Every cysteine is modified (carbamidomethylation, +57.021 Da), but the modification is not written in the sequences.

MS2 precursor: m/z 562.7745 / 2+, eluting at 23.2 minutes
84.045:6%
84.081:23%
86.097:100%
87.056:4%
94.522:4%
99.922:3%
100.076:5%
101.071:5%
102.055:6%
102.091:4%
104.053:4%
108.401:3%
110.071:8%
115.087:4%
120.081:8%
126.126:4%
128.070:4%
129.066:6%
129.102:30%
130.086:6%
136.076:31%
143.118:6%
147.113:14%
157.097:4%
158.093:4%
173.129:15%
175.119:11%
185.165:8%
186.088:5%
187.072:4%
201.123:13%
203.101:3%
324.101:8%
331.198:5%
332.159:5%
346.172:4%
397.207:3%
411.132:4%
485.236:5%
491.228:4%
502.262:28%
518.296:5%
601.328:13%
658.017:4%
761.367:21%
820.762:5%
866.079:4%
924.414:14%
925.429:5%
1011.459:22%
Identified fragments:
175.119	y1 +R
502.262	y4 +PTE
601.328	y5 +V
761.367	y6 +C
924.414	y7 +Y
1011.459	y8 +S
201.123	b2 +IS
158.093	y1-NH3
485.236	y4-NH3
346.172	b3-H2O
173.129	a2
324.101	int(YC)
411.132	int(SYC)
84.045	imm. E-H2O
86.097	imm. L/I
102.055	imm. E
136.076	imm. Y
Assignment: ISYCVPTER [99%]
Modified residues: only the fixed ones | Calculated monoisotopic mass: 1123.5332 Da | Precursor error: +1.1 ppm | Species: Anaerostipes caccae

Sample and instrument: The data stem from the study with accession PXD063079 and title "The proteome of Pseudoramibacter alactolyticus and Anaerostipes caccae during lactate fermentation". Species in the dataset: Anaerostipes caccae and Pseudoramibacter alactolyticus. Proteolytic enzyme: trypsin. Recorded with HCD fragmentation (instrument: Q Exactive).